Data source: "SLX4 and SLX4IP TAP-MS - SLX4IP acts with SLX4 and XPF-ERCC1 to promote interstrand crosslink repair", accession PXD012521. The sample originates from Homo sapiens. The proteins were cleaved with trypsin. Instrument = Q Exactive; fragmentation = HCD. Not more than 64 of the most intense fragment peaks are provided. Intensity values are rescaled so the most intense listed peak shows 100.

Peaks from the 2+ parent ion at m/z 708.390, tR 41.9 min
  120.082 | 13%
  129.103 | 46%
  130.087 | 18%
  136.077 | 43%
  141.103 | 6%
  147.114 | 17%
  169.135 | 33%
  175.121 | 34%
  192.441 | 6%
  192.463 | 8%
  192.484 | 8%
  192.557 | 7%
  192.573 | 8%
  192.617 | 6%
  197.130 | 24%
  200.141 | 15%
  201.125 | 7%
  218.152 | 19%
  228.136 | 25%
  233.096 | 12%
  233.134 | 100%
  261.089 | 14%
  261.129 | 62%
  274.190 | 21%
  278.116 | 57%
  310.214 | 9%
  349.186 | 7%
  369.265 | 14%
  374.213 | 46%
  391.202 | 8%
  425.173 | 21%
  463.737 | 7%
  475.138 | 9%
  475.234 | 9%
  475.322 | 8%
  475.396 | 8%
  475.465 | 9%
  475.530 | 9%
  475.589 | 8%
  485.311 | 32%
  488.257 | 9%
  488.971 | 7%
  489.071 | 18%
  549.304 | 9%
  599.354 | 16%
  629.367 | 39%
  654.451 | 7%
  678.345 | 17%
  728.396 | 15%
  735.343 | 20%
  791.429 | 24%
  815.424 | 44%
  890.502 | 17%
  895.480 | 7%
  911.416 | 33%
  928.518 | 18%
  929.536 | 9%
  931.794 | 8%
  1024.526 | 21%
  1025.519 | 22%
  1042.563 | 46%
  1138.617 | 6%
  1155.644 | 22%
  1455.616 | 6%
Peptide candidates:
1. M[Oxidation]LLNLSENPAVAK [0.99]
Formula: C61H106N16O20S; Theoretical neutral mass: 1414.7490 Da; Protein's organism: Homo sapiens; Observed mass: 1414.765 Da
Peak identities: y1 = 147.114, y2 = 218.152, y5 = 485.311, y6 = 599.354, y7 = 728.396, y8 = 815.424, y9 = 928.518, y10 = 1042.563, y11 = 1155.644, b2 = 261.129, b3 = 374.213, b4 = 488.257, y1-H2O = 129.103, y1-NH3 = 130.087, y2-H2O = 200.141, y2-NH3 = 201.125, y11-NH3 = 1138.617, b2-CH4SO = 197.130, b3-CH4SO = 310.214, a2 = 233.134, internal LN = 228.136